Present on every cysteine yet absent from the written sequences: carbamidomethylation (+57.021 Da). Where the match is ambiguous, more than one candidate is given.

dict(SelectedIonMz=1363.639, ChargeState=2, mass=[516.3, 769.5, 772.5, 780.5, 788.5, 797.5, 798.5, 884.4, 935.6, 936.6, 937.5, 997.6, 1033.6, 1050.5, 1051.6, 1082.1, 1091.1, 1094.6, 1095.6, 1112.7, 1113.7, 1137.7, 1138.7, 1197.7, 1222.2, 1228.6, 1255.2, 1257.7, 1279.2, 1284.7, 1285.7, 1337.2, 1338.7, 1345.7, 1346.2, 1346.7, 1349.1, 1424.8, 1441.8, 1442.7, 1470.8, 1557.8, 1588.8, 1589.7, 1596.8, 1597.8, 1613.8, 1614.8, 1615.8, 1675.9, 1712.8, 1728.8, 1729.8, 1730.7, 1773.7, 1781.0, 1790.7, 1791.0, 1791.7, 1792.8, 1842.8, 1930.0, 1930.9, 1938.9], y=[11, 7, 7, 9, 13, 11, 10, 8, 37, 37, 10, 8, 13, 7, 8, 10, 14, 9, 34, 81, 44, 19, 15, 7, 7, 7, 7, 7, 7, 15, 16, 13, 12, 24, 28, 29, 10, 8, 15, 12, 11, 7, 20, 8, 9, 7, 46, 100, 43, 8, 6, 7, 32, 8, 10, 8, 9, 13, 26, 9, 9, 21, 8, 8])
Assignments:
- 516.3: y5
- 788.5: y8 +GTN
- 935.6: y9 +F
- 1050.5: y10 +D
- 1137.7: y11 +S
- 1284.7: y12 +F
- 1470.8: y14 +N[Deamidated]A
- 1557.8: y15 +S
- 1614.8: y16 +G
- 1729.8: y17 +D
- 1842.8: y18 +L
- 1930.0: y19 +S
- 1091.1: y21(2+) +NH
- 1222.2: y23(2+) +FD
- 797.5: b7
- 884.4: b8 +S
- 997.6: b9 +L
- 1112.7: b10 +D
- 1791.7: b17
- 1938.9: b18 +F
- 1255.2: b24(2+)
- 1033.6: y10-NH3
- 1338.7: y13-NH3
- 1596.8: y16-H2O
- 1712.8: y17-NH3
- 1082.1: y21-H2O(2+)
- 780.5: b7-NH3
- 1094.6: b10-H2O
- 1095.6: b10-NH3
- 1424.8: b14-H2O
- 769.5: a7
- 1228.6: a12
- 1113.7: b10 isotope
- 1138.7: y11 isotope
- 1615.8: y16 isotope
- 1730.7: y17 isotope
- 1792.8: b17 isotope
- 1930.9: y19 isotope
Peptide: IGIFDNHSLDGSN[Deamidated]AFSDFGTNALNAK 55%; else IGIFDNHSLDGSNAFSDFGTN[Deamidated]ALNAK 10%
Precursor neutral mass: 2725.263 Da

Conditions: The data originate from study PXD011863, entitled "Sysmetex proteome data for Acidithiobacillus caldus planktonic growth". The sample material stems from Acidithiobacillus caldus. The sample: material: planktonic cells. The protease used was trypsin. Mass spectrometer: LTQ Orbitrap Elite. Fragment masses are of low resolution, good to about 0.5 m/z.